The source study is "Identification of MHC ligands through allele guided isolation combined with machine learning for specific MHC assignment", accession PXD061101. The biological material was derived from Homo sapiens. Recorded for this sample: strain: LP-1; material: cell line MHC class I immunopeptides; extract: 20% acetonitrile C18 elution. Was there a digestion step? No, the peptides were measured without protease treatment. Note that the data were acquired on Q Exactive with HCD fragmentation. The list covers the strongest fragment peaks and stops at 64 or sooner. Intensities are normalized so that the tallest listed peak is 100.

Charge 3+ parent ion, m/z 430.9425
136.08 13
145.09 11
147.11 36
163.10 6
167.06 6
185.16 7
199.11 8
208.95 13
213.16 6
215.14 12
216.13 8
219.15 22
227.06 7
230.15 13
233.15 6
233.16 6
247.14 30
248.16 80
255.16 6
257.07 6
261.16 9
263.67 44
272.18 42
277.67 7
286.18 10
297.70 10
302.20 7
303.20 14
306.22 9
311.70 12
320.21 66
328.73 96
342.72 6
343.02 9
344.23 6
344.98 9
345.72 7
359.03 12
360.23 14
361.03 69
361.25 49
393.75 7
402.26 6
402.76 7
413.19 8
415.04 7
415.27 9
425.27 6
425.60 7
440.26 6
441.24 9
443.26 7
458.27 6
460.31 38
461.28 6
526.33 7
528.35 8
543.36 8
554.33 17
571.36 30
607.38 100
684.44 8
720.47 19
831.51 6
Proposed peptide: KSKNILFVITK - high, 99%
Modified residues: none | Elemental formula: C61H107N15O15 | Theoretical neutral mass: 1289.8071 Da | Share of listed intensity explained: 53% | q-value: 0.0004 | Order not fixed by the main ion series: K1-S2
Peak annotations: [(147.11, "y1"), (248.16, "y2"), (361.25, "y3"), (460.31, "y4"), (607.38, "y5"), (720.47, "y6"), (216.13, "b2"), (344.23, "b3"), (458.27, "b4"), (571.36, "b5"), (286.18, "b5++"), (684.44, "b6"), (342.72, "b6++"), (831.51, "b7"), (230.15, "y2-H2O"), (199.11, "b2-NH3"), (440.26, "b4-H2O"), (441.24, "b4-NH3"), (554.33, "b5-NH3"), (277.67, "b5-NH3++"), (543.36, "a5"), (425.27, "parent-NH3+++"), (185.16, "int(VI-CO)"), (213.16, "int(VI)"), (215.14, "int(IT)"), (219.15, "int(FV-CO)"), (233.16, "int(LF-CO)"), (247.14, "int(FV)"), (261.16, "int(LF)"), (360.23, "int(LFV)"), (443.26, "int(SKNI)"), (461.28, "int(FVIT)"), (425.60, "parent-NH3+++ M+1")]